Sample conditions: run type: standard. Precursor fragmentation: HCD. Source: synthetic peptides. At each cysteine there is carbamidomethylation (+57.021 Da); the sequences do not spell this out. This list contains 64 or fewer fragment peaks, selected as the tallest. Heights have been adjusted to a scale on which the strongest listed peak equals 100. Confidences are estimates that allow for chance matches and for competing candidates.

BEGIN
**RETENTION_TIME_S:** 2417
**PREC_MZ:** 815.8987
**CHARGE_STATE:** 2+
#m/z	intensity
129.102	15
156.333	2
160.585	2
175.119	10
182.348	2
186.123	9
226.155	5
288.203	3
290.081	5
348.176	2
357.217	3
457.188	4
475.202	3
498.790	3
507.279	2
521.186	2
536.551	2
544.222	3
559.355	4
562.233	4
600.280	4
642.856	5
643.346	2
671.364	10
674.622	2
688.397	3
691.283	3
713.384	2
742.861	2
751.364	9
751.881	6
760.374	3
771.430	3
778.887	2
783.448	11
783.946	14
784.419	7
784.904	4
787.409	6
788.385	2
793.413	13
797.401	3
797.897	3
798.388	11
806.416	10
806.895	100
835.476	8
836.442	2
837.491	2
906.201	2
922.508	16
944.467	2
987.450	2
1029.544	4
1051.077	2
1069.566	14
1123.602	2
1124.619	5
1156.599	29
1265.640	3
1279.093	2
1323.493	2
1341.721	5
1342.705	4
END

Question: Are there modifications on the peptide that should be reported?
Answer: No, nothing to report.

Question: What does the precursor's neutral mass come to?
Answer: M = (m/z − 1.00728) × 2 = 1629.783 Da.

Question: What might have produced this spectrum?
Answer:
1. ECGKSFSFESALIR 99%

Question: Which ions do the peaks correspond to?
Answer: 175.119 = y1+; 186.123 = internal GK; 288.203 = y2+; 290.081 = b2+; 457.188 = b4-H2O+; 475.202 = b4+; 544.222 = b5-H2O+; 559.355 = y5+; 562.233 = b5+; 642.856 = y11++; 671.364 = y12++; 688.397 = y6+; 691.283 = b6-H2O+; 742.861 = y13-NH3++; 751.364 = y13++; 806.895 = parent-H2O++; 835.476 = y7+; 922.508 = y8+; 1069.566 = y9+; 1156.599 = y10+; 1341.721 = y12+